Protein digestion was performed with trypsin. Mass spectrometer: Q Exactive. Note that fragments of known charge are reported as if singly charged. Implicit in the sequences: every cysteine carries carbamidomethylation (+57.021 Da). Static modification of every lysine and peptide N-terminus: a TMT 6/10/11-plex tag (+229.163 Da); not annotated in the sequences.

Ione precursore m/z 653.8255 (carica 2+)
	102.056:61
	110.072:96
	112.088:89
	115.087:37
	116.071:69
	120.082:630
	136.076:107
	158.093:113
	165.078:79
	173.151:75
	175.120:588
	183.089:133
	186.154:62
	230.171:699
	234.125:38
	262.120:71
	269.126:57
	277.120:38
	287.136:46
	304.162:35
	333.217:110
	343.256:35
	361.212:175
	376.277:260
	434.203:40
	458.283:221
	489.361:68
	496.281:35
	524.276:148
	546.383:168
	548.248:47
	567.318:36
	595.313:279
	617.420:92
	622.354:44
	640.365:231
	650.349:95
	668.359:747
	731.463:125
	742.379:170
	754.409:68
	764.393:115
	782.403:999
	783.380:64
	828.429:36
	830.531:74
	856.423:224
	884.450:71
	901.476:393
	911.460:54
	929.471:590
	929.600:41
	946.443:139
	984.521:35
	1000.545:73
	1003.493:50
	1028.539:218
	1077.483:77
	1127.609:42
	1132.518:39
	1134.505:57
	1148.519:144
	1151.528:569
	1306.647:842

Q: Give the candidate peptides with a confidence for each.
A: MYAFNFER [confident]

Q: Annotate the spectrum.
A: precursor 1306.647, cleaved tag 230.171, imm. F 120.082, y1 175.120, b3 595.313, b5 856.423, b1 361.212, b4 742.379, b2 524.276, y7 946.443, y1-NH3 158.093, a1 333.217, imm. Y 136.076, imm. R-NH3 112.088, y6 783.380, imm. E 102.056, b6 1003.493, y4-NH3 548.248, y2-NH3 287.136, y3-NH3 434.203, a5 828.429, a3 567.318, a2 496.281, y2 304.162

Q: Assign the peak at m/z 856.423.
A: Peak at m/z 856.423, assigned b5: the first 5 residues (MYAFN), charge 1+.